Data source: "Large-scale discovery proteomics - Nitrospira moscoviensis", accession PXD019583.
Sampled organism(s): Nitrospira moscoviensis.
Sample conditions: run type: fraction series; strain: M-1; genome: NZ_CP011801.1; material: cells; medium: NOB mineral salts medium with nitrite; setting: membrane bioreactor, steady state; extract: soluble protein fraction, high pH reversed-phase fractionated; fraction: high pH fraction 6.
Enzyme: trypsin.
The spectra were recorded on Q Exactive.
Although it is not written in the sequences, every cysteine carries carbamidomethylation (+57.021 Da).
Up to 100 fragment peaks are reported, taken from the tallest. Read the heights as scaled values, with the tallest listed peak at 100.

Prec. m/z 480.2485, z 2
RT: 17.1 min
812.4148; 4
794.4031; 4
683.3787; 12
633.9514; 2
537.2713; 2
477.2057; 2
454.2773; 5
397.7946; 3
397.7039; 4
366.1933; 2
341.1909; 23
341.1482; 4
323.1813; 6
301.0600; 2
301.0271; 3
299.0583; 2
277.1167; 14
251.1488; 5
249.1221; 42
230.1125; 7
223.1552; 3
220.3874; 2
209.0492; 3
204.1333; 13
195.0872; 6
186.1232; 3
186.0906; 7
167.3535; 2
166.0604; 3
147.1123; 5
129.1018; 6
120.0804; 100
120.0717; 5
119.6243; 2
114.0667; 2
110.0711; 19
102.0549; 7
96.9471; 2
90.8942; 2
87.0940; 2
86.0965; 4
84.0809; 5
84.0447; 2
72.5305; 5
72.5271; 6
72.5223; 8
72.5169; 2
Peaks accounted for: 147.1123 (y1+ +K) | 204.1333 (y2+ +G) | 341.1909 (y3+ +H) | 454.2773 (y4+ +I) | 683.3787 (y6+ +TQ) | 812.4148 (y7+ +E) | 277.1167 (b2+ +FE) | 129.1018 (y1-H2O+) | 186.1232 (y2-H2O+) | 323.1813 (y3-H2O+) | 794.4031 (y7-H2O+) | 249.1221 (a2+) | 195.0872 (internal-HG) | 223.1552 (internal-IH-CO) | 230.1125 (internal-TQ) | 251.1488 (internal-IH) | 84.0447 (E-H2O immonium) | 84.0809 (K-NH3 immonium) | 86.0965 (L/I immonium) | 102.0549 (E immonium) | 110.0711 (H immonium) | 120.0804 (F immonium)
Candidates, best first:
1. FETQIHGK - 0.99
Modified residues: none
Molecular formula: C43H66N12O13
Calculated mass: 958.4872 Da
Error: -5.0 ppm
Residues the ladder does not order: T3-Q4